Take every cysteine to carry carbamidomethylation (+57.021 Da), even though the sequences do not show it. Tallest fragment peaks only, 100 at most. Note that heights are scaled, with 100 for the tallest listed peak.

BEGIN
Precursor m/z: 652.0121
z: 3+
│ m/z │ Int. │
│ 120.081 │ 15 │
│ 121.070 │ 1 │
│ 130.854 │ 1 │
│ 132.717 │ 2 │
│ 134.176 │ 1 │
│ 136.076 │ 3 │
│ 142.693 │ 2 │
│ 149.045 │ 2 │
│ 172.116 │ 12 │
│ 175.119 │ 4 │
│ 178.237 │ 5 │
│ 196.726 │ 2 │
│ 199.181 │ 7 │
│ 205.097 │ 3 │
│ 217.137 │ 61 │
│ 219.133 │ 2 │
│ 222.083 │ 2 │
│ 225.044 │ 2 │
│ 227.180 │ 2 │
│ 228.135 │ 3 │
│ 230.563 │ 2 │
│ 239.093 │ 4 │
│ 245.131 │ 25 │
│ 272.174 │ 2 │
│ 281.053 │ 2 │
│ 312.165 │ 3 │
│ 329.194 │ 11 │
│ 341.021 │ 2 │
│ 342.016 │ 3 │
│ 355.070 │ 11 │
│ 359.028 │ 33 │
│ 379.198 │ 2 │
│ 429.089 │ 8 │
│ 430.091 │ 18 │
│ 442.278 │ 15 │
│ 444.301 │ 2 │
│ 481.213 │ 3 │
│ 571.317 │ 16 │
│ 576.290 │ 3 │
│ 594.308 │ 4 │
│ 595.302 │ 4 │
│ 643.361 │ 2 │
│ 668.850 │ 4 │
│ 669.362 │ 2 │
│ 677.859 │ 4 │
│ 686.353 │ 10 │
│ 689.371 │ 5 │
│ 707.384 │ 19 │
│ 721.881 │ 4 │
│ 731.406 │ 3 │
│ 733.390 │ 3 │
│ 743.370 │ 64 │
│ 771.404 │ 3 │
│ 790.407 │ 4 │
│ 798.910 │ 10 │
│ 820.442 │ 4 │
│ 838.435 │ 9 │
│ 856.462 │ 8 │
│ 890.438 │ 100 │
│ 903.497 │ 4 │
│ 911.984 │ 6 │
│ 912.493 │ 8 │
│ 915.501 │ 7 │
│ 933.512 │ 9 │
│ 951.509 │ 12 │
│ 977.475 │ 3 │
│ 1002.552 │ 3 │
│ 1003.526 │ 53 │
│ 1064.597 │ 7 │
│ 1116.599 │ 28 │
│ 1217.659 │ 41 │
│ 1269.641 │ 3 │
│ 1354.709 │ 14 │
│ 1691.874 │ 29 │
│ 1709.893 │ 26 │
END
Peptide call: MLINQHTLLFGDELGPR
Posterior probability: 0.99
Other candidates: none found
Modified residues: none; Molecular formula: C87H140N24O25S; Monoisotopic mass: 1953.0142 Da; Precursor mass error: +0.1 ppm; Intensity explained: 74%; Source protein: Protein-serine/threonine kinase (LOC113507471, A0A7E5WZ20); Location: 102-118; Taxon: Trichoplusia ni
Matched peaks: 175.119 (y1) | 272.174 (y2) | 329.194 (y3) | 442.278 (y4) | 571.317 (y5) | 686.353 (y6) | 743.370 (y7) | 890.438 (y8) | 1003.526 (y9) | 1116.599 (y10) | 1217.659 (y11) | 1354.709 (y12) | 677.859 (y12^2+) | 798.910 (y14^2+) | 1709.893 (y15) | 911.984 (y16^2+) | 245.131 (b2) | 838.435 (b7) | 951.509 (b8) | 1064.597 (b9) | 312.165 (y3-NH3) | 668.850 (y12-H2O^2+) | 790.407 (y14-NH3^2+) | 1691.874 (y15-H2O) | 903.497 (y16-NH3^2+) | 933.512 (b8-H2O) | 217.137 (a2) | 205.097 (int. FG) | 228.135 (int. IN) | 481.213 (int. NQHT) | 120.081 (Imm-F) | 912.493 (y16^2+ isotope)

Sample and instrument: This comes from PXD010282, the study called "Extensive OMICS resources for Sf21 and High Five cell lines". Species in the dataset: Spodoptera frugiperda and Trichoplusia ni. The digesting enzyme was trypsin. Multiply charged fragments may be listed at their singly charged m/z, since the data were charge-deconvoluted.